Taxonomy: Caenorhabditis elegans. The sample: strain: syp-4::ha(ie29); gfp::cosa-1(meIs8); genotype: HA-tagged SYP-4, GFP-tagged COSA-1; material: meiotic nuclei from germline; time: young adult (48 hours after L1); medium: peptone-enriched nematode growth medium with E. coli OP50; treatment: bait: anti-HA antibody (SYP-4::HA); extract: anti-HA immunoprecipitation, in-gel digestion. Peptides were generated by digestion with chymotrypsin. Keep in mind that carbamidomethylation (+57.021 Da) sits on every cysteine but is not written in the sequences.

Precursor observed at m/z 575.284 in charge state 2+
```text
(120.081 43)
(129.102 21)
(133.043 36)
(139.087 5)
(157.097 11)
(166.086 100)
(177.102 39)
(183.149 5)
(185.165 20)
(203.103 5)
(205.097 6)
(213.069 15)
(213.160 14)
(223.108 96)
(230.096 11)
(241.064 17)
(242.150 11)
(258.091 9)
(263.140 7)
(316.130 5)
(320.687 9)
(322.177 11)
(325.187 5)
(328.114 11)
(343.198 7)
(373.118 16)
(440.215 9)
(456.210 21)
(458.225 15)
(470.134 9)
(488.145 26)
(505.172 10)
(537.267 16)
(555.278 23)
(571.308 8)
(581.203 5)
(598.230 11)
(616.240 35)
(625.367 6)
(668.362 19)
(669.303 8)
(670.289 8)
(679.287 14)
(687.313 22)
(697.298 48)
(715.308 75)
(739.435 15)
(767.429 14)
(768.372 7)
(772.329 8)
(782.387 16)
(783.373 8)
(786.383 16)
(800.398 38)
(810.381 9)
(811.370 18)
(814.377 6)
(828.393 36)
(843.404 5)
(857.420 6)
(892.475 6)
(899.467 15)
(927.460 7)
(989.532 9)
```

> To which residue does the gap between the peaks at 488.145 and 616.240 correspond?
The distance between the peaks is 128.095, which fits the residue mass of lysine (K), 128.095.

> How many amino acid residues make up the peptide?
It contains 10 residues.

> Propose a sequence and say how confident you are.
CPDDKVIVGF, secure

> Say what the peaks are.
166.09 [y1 +F]; 223.11 [y2 +G]; 322.18 [y3 +V]; 892.48 [y8]; 989.53 [y9 +P]; 258.09 [b2 +CP]; 373.12 [b3 +D]; 488.15 [b4 +D]; 616.24 [b5 +K]; 715.31 [b6 +V]; 828.39 [b7 +I]; 927.46 [b8 +V]; 205.10 [y2-H2O]; 470.13 [b4-H2O]; 598.23 [b5-H2O]; 697.30 [b6-H2O]; 810.38 [b7-H2O]; 811.37 [b7-NH3]; 133.04 [a1]; 230.10 [a2]; 687.31 [a6]; 800.40 [a7]; 899.47 [a8]; 129.10 [internal VG-CO]; 157.10 [internal VG]; 185.17 [internal VI-CO]; 213.16 [internal VI]; 328.11 [internal PDD]; 343.20 [internal DKV]; 456.21 [internal PDDK]; 458.23 [internal DDKV]; 555.28 [internal PDDKV]; 668.36 [internal PDDKVI]; 120.08 [imm F]

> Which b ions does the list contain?
b2, b3, b4, b5, b6, b7 and b8.

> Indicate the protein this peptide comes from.
Vitelline membrane outer layer protein 1 (CELE_Y57G11A.2, G5EBG1), residues 101 to 110.